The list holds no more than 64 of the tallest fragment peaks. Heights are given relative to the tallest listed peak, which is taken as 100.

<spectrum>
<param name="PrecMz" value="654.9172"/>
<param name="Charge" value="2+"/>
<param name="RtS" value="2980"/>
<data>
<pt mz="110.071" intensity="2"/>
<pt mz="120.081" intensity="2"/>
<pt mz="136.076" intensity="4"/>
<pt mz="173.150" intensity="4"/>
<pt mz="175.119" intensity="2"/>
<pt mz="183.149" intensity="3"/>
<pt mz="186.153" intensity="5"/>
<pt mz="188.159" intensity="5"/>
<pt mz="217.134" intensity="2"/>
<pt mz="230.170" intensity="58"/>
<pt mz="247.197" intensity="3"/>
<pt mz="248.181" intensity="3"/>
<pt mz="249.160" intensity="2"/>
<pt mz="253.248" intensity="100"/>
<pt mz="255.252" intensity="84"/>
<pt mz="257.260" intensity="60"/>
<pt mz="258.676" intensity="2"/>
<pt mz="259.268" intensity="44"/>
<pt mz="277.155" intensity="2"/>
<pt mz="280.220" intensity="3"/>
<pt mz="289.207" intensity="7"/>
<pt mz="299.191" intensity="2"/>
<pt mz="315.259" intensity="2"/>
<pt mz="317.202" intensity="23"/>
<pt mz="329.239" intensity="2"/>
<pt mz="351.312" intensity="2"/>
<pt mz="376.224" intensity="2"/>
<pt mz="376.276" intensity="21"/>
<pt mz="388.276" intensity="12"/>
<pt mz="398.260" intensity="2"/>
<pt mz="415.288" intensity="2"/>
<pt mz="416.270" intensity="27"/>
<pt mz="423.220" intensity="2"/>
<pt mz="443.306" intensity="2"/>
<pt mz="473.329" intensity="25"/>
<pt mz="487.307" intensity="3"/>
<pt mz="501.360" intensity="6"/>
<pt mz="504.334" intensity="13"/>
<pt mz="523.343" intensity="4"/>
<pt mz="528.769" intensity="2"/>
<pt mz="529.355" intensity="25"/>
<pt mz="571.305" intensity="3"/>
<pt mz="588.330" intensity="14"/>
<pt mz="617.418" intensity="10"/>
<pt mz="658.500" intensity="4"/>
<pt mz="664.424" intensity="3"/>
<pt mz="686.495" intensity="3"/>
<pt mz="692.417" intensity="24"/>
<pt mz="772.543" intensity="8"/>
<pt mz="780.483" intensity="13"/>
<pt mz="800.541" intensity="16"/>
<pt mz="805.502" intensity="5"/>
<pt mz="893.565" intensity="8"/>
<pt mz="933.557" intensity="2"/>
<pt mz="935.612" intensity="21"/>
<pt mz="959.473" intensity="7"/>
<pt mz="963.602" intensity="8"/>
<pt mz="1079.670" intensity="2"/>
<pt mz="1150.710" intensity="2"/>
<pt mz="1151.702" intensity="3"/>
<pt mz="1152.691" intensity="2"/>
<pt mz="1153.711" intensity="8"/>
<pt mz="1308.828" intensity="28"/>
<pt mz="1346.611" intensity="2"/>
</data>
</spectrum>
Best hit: [TMT6plex]-SVIYIQK[TMT6plex]
Confidence in the match: 0.99
Alternative assignments: none
PTMs: a TMT 6/10/11-plex tag on the N-terminus and a TMT 6/10/11-plex tag on K7
Elemental formula: C56[13C]8H107N11[15N]2O15
Monoisotopic mass: 1307.8219 Da
Intensity explained: 38%
Bonds covered: 6 of 6
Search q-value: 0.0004
From protein: W2 domain-containing protein (KIW84_033421, A0A9D4XVS8)
Position in protein: 106-112
Precursor neutral mass: 1307.820 Da
Annotated peaks: 230.170: intact tag, 1308.828: precursor, 416.270: b2, 529.355: b3, 692.417: b4, 317.202: b1, 376.276: y1, 504.334: y2, 780.483: y4, 388.276: a2, 617.418: y3, 893.565: y5, 289.207: a1, 501.360: a3, 805.502: b5, 136.076: imm Y, 664.424: a4, 487.307: y2-NH3, 398.260: b2-H2O, 933.557: b6, 376.224: VIY internal

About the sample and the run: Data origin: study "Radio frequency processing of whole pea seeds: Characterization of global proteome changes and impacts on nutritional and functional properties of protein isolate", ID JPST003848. The sample under study is from Lathyrus oleraceus subsp. oleraceus. The sample: material: seed protein isolate. The protease used was trypsin. Note that the instrument was Q Exactive.